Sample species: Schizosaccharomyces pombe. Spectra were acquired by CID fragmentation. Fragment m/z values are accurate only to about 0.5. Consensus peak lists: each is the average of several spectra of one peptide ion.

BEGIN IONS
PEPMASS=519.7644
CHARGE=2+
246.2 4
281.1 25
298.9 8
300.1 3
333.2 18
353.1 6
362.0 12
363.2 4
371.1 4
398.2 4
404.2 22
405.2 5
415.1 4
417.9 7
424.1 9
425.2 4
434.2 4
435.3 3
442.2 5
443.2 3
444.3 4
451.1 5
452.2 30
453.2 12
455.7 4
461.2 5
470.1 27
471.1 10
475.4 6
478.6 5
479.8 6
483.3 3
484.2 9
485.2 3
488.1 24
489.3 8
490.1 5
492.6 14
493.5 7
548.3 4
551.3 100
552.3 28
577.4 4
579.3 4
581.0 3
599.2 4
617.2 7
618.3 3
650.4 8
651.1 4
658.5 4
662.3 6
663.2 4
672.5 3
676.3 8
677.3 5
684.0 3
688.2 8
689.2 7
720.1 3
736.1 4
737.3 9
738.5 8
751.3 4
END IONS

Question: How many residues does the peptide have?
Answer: 10 residues in total.

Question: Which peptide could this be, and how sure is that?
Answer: {"EGTTVFASAR": 0.99}

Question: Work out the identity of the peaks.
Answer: 246.2: y2+, 333.2: y3+, 371.1: b4-H2O+, 404.2: y4+, 405.2: y4+ iso1, 488.1: b5+, 489.3: b5+ iso1, 551.3: y5+, 552.3: y5+ iso1, 650.4: y6+